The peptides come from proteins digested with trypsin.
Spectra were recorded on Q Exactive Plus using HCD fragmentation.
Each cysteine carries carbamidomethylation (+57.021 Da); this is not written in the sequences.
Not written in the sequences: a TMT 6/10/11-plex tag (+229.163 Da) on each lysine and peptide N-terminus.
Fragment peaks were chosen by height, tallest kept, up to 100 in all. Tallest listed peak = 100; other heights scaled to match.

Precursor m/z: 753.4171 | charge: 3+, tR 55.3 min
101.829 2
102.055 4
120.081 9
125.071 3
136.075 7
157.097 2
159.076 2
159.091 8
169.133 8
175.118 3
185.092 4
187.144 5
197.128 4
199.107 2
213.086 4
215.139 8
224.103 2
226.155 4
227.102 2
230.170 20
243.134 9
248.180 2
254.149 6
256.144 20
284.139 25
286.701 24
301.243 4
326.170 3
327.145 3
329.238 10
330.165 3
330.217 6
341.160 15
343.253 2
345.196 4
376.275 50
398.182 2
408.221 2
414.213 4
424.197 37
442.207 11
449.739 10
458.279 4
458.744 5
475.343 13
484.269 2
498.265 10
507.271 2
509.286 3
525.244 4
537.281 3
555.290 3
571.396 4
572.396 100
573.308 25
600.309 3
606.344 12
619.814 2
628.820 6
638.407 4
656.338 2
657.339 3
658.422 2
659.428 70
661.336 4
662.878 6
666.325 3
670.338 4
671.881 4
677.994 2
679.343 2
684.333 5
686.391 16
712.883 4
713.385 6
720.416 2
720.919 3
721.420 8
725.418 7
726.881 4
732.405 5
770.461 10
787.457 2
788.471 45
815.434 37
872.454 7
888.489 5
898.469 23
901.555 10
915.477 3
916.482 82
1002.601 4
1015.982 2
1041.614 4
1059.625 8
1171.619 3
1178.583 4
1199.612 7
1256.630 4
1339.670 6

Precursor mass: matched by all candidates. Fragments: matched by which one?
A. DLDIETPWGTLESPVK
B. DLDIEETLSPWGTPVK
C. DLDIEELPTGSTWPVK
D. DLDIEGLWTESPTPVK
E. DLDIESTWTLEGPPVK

Option: A; peptide: DLDIETPWGTLESPVK.

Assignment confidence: very high
Ion assignments: 102.06 imm E; 157.10 int SP-CO; 159.08 int GT; 159.09 imm W; 169.13 int PV-CO; 185.09 int SP; 187.14 int TL-CO; 197.13 int PV; 199.11 int TP; 215.14 int TL; 230.17 tag ion; 243.13 int IE; 256.14 int PW-CO; 284.14 int PW; 286.70 y3^2+; 330.17 int LES; 330.22 y4^2+; 341.16 int PWG; 345.20 b1; 376.28 y1; 442.21 int TPWG; 458.28 b2; 475.34 y2; 555.29 int PWGTL; 572.40 y3; 573.31 b3; 659.43 y4; 662.88 y10-H2O^2+; 671.88 y10^2+; 684.33 int PWGTLE; 686.39 b4; 770.46 y5-H2O; 788.47 y5; 815.43 b5; 888.49 a6; 898.47 b6-H2O; 901.56 y6; 916.48 b6; 1002.60 y7; 1041.61 y8-H2O; 1059.63 y8; 1171.62 a8; 1199.61 b8; 1256.63 b9; 1339.67 b10-H2O